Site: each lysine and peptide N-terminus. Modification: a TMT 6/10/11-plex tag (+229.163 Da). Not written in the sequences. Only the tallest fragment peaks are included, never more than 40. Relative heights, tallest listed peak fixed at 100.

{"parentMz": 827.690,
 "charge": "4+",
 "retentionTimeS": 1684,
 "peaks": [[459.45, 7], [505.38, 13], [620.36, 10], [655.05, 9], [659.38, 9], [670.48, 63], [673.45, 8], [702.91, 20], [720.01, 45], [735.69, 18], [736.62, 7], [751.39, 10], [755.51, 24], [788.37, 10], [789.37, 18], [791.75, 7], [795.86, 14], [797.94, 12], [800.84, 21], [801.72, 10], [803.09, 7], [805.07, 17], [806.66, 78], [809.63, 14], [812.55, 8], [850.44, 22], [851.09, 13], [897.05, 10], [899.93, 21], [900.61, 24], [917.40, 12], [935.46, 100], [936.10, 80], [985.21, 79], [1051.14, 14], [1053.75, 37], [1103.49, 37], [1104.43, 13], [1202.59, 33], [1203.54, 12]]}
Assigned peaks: [(505.38, "y(2) +EK"), (620.36, "y(3) +D"), (673.45, "y(11)++"), (751.39, "y(12)++ +R"), (850.44, "y(14)++ +VV"), (899.93, "y(15)++ +V"), (985.21, "y(17)++ +VA"), (1053.75, "y(18)++ +H"), (702.91, "y(18)+++"), (797.94, "y(21)+++ +ADV"), (659.38, "b(5)"), (788.37, "b(6) +E"), (917.40, "b(7) +E"), (459.45, "b(7)++"), (1202.59, "b(10) +ADV"), (670.48, "b(11)++ +H"), (720.01, "b(12)++ +V"), (755.51, "b(13)++ +A"), (805.07, "b(14)++ +V"), (897.05, "b(25)+++"), (935.46, "y(16)++ or b(26)+++"), (1103.49, "b(9) or y(19)++"), (1203.54, "b(10) isotope")]
Candidates:
1. EASAAEEADVHVAVVVRPGNAGLTDDEK - confident, 99%
PTMs: only the fixed ones
Elemental formula: C135[13C]8H233N37[15N]2O50
Theoretical neutral mass: 3306.7098 Da
Explained intensity: 63%
Backbone bonds with an ion: 12 of 27
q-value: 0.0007
Observed mass: 3306.731 Da

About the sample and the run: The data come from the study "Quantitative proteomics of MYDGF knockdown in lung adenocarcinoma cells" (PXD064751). Organism(s): Homo sapiens. Proteolysis was carried out with trypsin. Which instrument and fragmentation? Orbitrap Fusion Lumos and CID. Low-resolution MS/MS; allow 0.5 m/z on fragment masses.